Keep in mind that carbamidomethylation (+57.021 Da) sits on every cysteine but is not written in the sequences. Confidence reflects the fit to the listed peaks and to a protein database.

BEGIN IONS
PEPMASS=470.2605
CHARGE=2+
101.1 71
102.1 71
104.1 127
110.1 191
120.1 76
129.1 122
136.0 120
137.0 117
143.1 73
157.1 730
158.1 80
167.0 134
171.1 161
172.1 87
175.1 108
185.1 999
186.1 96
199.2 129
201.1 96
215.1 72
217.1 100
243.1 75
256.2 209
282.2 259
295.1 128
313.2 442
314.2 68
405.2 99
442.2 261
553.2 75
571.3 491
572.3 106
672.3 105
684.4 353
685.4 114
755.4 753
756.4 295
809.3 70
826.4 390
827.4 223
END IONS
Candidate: LAALEEQR(+10) [99%]
Mass error: +0.4 ppm
Share of listed intensity explained: 70%
Backbone bonds with an ion: 6 of 7
From protein: Pescadillo homolog (PES1, O00541)
Organism: Homo sapiens
Order not shown by the fragments: Q7-R8
Fragment assignments:
m/z 185.1: y1+ or b2+
m/z 755.4: y6+
m/z 157.1: a2+
m/z 571.3: y4+
m/z 313.2: y2+
m/z 826.4: y7+
m/z 684.4: y5+
m/z 756.4: y6+ M+1
m/z 442.2: y3+
m/z 827.4: y7+ M+1
m/z 256.2: b3+
m/z 167.0: b2-H2O+ or y1-H2O+
m/z 295.1: y2-H2O+
m/z 685.4: y5+ M+1
m/z 572.3: y4+ M+1
m/z 553.2: y4-H2O+
m/z 809.3: y7-NH3+

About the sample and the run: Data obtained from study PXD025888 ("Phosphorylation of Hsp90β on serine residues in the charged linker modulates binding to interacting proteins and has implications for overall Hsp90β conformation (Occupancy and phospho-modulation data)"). Sample: Homo sapiens. The experiment used Orbitrap Fusion as its mass spectrometer. Low-resolution MS/MS; allow 0.5 m/z on fragment masses.